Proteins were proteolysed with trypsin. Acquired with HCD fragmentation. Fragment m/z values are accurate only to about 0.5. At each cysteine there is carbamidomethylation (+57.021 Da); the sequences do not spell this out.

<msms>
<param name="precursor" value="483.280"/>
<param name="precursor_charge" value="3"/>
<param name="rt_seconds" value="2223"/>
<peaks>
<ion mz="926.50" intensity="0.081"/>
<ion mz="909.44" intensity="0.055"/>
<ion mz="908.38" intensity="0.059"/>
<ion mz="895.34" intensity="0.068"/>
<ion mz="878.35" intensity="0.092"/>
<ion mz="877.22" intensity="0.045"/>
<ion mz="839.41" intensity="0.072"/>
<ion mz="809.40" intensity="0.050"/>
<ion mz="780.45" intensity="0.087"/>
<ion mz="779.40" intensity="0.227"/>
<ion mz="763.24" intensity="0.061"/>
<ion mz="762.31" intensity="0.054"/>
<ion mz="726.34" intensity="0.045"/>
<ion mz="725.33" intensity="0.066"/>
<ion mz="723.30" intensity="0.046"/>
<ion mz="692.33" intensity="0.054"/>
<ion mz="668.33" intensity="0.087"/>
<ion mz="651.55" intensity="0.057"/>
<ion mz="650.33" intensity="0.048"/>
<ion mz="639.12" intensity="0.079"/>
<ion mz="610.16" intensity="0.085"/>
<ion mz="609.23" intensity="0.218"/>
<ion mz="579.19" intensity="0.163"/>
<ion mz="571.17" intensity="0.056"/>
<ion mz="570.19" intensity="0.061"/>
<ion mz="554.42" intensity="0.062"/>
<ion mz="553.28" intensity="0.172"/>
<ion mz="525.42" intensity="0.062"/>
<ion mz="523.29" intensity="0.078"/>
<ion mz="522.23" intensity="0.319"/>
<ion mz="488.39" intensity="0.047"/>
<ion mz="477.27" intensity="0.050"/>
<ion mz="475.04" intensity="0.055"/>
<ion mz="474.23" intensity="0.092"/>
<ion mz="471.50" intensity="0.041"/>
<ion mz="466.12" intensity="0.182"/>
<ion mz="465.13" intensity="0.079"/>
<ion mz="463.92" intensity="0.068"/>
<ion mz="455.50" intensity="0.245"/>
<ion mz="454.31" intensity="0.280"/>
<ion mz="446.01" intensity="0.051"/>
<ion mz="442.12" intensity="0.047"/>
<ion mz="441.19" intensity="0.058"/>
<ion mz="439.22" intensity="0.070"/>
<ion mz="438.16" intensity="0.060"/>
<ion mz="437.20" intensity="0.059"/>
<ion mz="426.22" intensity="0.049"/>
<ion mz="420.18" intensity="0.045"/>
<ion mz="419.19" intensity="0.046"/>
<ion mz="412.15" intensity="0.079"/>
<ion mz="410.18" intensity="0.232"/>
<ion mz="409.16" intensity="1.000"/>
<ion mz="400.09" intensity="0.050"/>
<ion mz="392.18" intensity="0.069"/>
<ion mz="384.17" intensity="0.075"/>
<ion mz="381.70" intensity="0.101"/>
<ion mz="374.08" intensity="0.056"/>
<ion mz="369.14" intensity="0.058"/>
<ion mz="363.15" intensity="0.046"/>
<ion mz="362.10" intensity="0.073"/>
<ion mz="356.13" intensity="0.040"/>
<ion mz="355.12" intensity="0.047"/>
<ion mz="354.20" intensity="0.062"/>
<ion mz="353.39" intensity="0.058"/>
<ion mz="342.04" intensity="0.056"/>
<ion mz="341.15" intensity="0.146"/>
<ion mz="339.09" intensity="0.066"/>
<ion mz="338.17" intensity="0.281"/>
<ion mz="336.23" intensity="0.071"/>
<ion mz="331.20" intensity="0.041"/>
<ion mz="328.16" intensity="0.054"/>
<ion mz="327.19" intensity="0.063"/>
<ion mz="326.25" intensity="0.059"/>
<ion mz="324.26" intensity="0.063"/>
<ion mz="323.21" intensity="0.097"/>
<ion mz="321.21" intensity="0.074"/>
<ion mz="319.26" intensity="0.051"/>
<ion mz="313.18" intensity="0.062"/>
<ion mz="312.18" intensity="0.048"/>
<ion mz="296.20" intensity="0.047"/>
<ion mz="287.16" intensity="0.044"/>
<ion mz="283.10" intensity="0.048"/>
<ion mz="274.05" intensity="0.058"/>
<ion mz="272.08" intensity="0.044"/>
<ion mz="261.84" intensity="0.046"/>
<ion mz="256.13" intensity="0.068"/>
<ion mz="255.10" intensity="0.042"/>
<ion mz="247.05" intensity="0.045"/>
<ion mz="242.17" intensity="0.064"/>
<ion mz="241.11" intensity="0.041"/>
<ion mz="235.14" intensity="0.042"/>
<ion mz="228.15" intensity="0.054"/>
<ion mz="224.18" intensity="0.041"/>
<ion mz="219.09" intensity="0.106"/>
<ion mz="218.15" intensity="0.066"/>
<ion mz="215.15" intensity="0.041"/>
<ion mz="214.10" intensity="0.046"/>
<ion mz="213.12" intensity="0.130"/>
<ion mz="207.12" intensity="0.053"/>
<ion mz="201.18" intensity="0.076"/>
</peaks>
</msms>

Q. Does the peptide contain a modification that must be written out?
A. No modification to report.

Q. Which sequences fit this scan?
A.
- KLVLVDGNSLAYR (confidence 0.99)

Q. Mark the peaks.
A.
  338.17 y2+
  409.16 y3+
  522.23 y4+
  609.23 y5+
  723.30 y6+
  895.34 y8+
  242.17 b2+
  341.15 b3+
  454.31 b4+
  553.28 b5+
  668.33 b6+
  725.33 b7+
  839.41 b8+
  926.50 b9+
  381.70 y7-H2O++
  878.35 y8-NH3+
  323.21 b3-H2O+
  313.18 a3+
  410.18 y3+ M+1
  523.29 y4+ M+1
  610.16 y5+ M+1